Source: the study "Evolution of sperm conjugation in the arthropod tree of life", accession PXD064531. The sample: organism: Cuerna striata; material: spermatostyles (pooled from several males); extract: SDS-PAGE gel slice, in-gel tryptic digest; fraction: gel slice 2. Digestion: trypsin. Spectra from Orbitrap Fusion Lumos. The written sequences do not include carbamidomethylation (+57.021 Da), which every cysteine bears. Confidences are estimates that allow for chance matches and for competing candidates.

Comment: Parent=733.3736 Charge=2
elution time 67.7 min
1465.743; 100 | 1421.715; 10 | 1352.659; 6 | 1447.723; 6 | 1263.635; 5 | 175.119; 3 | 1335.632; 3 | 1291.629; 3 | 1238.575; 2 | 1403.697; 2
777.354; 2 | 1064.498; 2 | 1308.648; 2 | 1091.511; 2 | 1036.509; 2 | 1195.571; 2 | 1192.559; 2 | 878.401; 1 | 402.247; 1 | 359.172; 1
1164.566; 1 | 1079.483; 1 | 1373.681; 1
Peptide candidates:
  IPFNVTPGSEQVR with a sodium ion in place of a proton (+21.982 Da) (unlocalised), probability 0.40
Neutral mass: 1464.733 Da
Annotated peaks:
1465.743; 100 p | 1421.715; 10 unassigned | 1352.659; 6 y(12) | 1447.723; 6 unassigned | 1263.635; 5 a(12) | 175.119; 3 y(1) | 1335.632; 3 y(12)-NH3 | 1291.629; 3 b(12) | 1238.575; 2 y(11)-NH3 | 1403.697; 2 unassigned
777.354; 2 y(7)-NH3 | 1064.498; 2 b(10) | 1308.648; 2 unassigned | 1091.511; 2 y(10)-NH3 | 1036.509; 2 a(10) | 1195.571; 2 unassigned | 1192.559; 2 b(11) | 878.401; 1 y(8)-NH3 | 402.247; 1 y(3) | 359.172; 1 unassigned
1164.566; 1 a(11) | 1079.483; 1 unassigned | 1373.681; 1 unassigned